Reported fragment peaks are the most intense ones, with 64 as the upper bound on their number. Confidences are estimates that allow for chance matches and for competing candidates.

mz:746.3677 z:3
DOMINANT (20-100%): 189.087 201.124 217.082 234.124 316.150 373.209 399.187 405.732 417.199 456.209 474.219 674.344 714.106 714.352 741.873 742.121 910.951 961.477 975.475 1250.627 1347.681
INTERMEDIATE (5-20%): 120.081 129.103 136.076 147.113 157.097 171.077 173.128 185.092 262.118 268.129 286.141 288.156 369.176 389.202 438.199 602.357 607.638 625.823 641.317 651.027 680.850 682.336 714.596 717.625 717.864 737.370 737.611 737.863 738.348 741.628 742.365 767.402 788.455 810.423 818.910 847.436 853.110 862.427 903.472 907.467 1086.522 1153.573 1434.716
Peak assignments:
147.11 → y1
373.21 → y3
602.36 → y5
788.46 → y7
903.47 → y8
1153.57 → y10
1250.63 → y11
625.82 → y11(2+)
1347.68 → y12
674.34 → y12(2+)
1434.72 → y13
717.86 → y13(2+)
818.91 → y15(2+)
862.43 → y16(2+)
910.95 → y17(2+)
961.48 → y18(2+)
641.32 → y18(3+)
217.08 → b2
316.15 → b3
417.20 → b4
129.10 → y1-H2O
399.19 → b4-H2O
189.09 → a2
288.16 → a3
389.20 → a4
157.10 → PS-CO internal
173.13 → VT-CO internal
185.09 → PS internal
201.12 → VT internal
268.13 → TPS-H2O internal
286.14 → TPS internal
369.18 → SPPS internal
474.22 → PSTTS internal
136.08 → immonium Y
First choice: TDVTPSTTSPPSYDSVTKPEK (confident, 99%)
Calculated mass: 2236.0747 Da
Explained intensity: 66%
Backbone bonds with an ion: 14 of 20
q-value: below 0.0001
Taxon: Mus musculus
Measured neutral mass: 2236.081 Da

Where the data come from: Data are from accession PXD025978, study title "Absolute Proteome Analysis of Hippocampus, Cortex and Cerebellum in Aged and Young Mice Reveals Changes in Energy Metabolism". Sample origin: Mus musculus. Label-free total protein approach proteomics comparing young (1 month) and aged (22 month) mouse brains. Hippocampus, frontal cortex and cerebellum from five animals per age group were analysed to assess age-related changes in energy metabolism and neurotransmission proteins. Recorded for this sample: strain: C57BL/10J; extract: SDS lysate, MED FASP LysC and trypsin digest. The digesting enzyme was trypsin. Tandem mass spectra were obtained on Q Exactive HF by means of HCD fragmentation.